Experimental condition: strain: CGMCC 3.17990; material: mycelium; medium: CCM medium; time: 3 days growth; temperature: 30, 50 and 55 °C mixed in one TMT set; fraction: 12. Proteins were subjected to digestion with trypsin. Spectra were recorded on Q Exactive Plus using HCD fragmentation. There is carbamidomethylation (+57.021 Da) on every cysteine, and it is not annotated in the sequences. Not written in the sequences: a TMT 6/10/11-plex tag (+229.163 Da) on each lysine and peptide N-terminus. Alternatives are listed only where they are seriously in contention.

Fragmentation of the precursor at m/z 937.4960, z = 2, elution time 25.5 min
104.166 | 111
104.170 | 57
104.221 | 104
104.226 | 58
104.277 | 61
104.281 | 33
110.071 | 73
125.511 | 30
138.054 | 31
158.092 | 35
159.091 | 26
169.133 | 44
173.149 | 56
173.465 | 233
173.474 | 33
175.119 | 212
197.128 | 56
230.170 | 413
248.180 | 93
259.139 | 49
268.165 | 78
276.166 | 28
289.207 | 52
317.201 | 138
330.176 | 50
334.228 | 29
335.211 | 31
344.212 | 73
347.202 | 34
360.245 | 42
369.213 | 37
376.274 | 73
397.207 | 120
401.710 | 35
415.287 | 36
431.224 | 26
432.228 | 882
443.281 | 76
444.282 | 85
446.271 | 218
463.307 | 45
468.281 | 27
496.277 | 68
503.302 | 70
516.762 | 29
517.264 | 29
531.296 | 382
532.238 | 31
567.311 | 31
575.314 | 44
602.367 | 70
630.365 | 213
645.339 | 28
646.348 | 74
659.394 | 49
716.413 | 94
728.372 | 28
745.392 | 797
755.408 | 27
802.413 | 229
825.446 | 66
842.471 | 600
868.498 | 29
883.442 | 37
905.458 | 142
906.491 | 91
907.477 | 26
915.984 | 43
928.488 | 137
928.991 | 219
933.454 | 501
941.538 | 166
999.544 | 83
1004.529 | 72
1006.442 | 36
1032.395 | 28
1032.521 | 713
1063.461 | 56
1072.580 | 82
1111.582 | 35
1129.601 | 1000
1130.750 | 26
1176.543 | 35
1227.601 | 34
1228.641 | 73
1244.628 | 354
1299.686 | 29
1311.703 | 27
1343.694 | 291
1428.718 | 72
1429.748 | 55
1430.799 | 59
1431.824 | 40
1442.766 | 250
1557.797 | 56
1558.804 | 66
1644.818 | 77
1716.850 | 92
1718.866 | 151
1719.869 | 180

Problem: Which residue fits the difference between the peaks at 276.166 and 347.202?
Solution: Observed difference: 71.036. Matching residue: alanine (A). Residue mass: 71.037.

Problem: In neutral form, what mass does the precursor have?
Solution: It comes to 1872.977 Da, via (m/z − 1.00728) × 2.

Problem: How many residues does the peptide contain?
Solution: The peptide is 16 residues long.

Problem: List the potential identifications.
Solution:
  SDVVDGMVPVAEVATR 99%

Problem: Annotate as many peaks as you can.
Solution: y1-NH3 (158.092) | int. VP-CO (169.133) | y1 (175.119) | int. VP (197.128) | cleaved tag (230.170) | y2-NH3 (259.139) | int. PVA (268.165) | y2 (276.166) | a1 (289.207) | b1 (317.201) | y3-NH3 (330.176) | y3 (347.202) | int. PVAE (397.207) | b2 (432.228) | y4 (446.271) | int. PVAEV (496.277) | a3 (503.302) | b3 (531.296) | int. PVAEVA (567.311) | y5 (575.314) | a4 (602.367) | b4 (630.365) | y6 (646.348) | b5 (745.392) | b6 (802.413) | y8-NH3 (825.446) | y8 (842.471) | a7 (905.458) | parent-H2O^2 (928.488) | parent-NH3^2 (928.991) | b7 (933.454) | y9 (941.538) | a8 (1004.529) | b8 (1032.521) | y10 (1072.580) | y11 (1129.601) | y12-NH3 (1227.601) | b10 (1228.641) | y12 (1244.628) | b11 (1299.686) | y13 (1343.694) | b12 (1428.718) | y14 (1442.766) | y15 (1557.797) | y15 13C (1558.804)

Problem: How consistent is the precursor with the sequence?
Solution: Against the calculated m/z of 937.4982, the error is -2.3 ppm.